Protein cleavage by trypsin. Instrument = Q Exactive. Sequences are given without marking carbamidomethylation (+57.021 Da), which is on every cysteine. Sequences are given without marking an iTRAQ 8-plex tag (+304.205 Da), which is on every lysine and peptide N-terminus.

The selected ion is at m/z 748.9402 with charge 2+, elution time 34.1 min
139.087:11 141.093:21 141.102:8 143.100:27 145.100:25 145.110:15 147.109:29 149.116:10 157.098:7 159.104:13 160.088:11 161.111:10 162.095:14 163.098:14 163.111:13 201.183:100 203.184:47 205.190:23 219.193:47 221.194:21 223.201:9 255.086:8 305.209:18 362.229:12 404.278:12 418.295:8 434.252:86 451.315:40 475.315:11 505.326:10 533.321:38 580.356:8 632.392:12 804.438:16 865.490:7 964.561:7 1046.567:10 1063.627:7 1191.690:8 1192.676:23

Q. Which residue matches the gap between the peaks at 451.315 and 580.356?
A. The spacing comes out at 129.041. That corresponds to glutamate (E), residue mass 129.043.

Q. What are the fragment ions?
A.
- 434.252: b1
- 451.315: y1
- 505.326: a2
- 533.321: b2
- 580.356: y2
- 632.392: b3
- 804.438: b5
- 865.490: y5
- 964.561: y6
- 1046.567: b7
- 1063.627: y7

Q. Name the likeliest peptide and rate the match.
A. EVVDGLEK (confidence 0.99)

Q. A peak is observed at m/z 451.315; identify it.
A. m/z 451.315 is assigned as y1, that is, the last residue (K), charge 1+.